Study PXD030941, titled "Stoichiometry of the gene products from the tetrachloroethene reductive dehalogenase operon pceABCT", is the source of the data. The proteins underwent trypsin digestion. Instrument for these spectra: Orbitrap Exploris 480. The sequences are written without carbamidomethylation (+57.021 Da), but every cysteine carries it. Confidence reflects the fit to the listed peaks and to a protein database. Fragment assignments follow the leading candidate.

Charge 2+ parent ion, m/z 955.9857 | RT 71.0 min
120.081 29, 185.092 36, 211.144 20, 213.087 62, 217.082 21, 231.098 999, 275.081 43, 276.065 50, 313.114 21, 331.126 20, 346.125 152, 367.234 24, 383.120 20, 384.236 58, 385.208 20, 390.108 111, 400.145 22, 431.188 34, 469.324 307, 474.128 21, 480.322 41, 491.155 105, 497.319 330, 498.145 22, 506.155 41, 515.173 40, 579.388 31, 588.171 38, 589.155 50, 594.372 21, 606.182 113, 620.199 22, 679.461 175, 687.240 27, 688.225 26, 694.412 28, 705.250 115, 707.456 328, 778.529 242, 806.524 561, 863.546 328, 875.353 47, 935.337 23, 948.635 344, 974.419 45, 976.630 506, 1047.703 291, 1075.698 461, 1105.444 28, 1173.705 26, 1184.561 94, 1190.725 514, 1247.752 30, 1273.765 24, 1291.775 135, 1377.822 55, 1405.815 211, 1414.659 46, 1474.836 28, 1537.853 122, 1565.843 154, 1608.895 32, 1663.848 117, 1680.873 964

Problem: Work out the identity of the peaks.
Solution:
231.098: y2
346.125: y3
506.155: y4
620.199: y5
935.337: y8
1105.444: y10
1414.659: y13
384.236: b3
497.319: b4
594.372: b5
707.456: b6
806.524: b7
863.546: b8
976.630: b9
1075.698: b10
1190.725: b11
1291.775: b12
1405.815: b13
1565.843: b14
1680.873: b15
213.087: y2-H2O
1173.705: b11-NH3
1273.765: b12-H2O
694.412: b13-H2O^2
1663.848: b15-NH3
469.324: a4
679.461: a6
778.529: a7
948.635: a9
1047.703: a10
1377.822: a13
1537.853: a14
211.144: internal IP
217.082: internal DT
275.081: internal NC
276.065: internal CD
313.114: internal DTN-H2O
331.126: internal DTN
367.234: internal PIVG
385.208: internal GIVD
390.108: internal NCD
480.322: internal PIVGI
491.155: internal DTNC
579.388: internal PIVGIV

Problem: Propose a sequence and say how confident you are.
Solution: RLNIPIVGIVDTNCDPD (prob. 0.99)

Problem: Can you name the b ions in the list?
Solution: b3, b4, b5, b6, b7, b8, b9, b10, b11, b12, b13, b14 and b15.

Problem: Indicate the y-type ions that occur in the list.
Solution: y2, y3, y4, y5, y8, y10 and y13.